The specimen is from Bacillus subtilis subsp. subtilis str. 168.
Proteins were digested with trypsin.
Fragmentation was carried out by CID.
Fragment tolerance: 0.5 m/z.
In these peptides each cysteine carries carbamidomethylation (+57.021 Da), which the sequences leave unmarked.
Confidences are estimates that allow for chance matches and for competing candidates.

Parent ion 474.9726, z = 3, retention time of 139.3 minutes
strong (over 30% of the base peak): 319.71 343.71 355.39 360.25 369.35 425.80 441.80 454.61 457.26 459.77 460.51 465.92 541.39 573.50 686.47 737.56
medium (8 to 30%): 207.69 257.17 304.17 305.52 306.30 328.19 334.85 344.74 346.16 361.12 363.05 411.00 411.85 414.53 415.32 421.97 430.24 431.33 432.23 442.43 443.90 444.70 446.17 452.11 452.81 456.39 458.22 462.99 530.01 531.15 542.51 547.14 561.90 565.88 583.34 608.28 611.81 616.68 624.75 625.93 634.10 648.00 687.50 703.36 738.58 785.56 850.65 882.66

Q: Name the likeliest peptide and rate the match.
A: GLRTIPVILEIAK
P(correct): 0.99
Close rivals: none

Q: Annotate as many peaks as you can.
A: 441.80 (y8^2+), 460.51 (y4), 573.50 (y5), 369.35 (b7^2+), 425.80 (b8^2+), 686.47 (y6), 541.39 (b5), 319.71 (b6^2+), 737.56 (b7), 343.71 (y6^2+), 542.51 (b5 isotope), 687.50 (y6 isotope), 738.58 (b7 isotope), 882.66 (y8), 547.14 (b10^2+), 850.65 (b8), 785.56 (y7)

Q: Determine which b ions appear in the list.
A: b5, b6, b7, b8 and b10.